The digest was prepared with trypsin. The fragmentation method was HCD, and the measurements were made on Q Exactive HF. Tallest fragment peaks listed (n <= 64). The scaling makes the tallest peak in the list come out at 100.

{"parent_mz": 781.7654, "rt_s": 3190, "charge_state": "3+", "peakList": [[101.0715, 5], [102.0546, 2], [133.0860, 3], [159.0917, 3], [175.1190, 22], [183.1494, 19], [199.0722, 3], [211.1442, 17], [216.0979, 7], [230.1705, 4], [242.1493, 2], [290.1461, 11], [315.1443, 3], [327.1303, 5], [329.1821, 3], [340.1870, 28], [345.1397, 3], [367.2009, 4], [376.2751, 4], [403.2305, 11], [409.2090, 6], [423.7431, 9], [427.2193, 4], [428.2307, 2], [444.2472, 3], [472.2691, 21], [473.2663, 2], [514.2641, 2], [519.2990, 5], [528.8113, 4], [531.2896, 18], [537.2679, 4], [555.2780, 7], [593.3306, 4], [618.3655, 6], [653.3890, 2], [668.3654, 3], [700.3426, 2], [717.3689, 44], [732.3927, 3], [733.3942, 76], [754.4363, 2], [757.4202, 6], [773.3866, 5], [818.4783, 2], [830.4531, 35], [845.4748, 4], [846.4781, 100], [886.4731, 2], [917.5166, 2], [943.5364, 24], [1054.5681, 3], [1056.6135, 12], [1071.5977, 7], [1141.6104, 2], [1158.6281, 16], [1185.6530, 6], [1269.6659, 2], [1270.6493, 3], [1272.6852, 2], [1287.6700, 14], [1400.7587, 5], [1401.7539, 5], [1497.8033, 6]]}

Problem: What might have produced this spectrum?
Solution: {"[TMT6plex]-TSTVDLPIESQLLWQLDR": 0.99}

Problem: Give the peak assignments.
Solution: y1 at 175.1190; y2 at 290.1461; y3 at 403.2305; y4 at 531.2896; y5 at 717.3689; y6 at 830.4531; y7^2+ at 472.2691; y8 at 1071.5977; y9 at 1158.6281; y10 at 1287.6700; y12 at 1497.8033; b3 at 519.2990; b4 at 618.3655; b5 at 733.3942; b6 at 846.4781; b7 at 943.5364; b8 at 1056.6135; b9 at 1185.6530; b10 at 1272.6852; b11 at 1400.7587; y4-NH3 at 514.2641; y5-NH3 at 700.3426; y8-NH3 at 1054.5681; y9-NH3 at 1141.6104; y10-H2O at 1269.6659; y10-NH3 at 1270.6493; a6 at 818.4783; internal LP-CO at 183.1494; internal LP at 211.1442; internal SQ at 216.0979; internal QL at 242.1493; internal WQ at 315.1443; internal ESQ-H2O at 327.1303; internal SQL at 329.1821; internal PIE at 340.1870; internal ESQ at 345.1397; internal PIES at 427.2193; internal LWQ at 428.2307; internal PIESQ at 555.2780; internal PIESQL at 668.3654; imm Q at 101.0715; imm E at 102.0546; imm W at 159.0917; intact tag at 230.1705; b11 iso1 at 1401.7539

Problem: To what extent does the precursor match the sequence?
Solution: Error +2.5 ppm vs. calculated m/z 781.7634.

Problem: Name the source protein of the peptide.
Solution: Heat shock 70 kDa protein 4 (Hspa4, O88600), residues 574 to 591.

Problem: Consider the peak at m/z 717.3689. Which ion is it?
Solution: The m/z 717.3689 peak is y5, meaning the last 5 residues (WQLDR), charge 1+.

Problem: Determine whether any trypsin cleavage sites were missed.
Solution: None.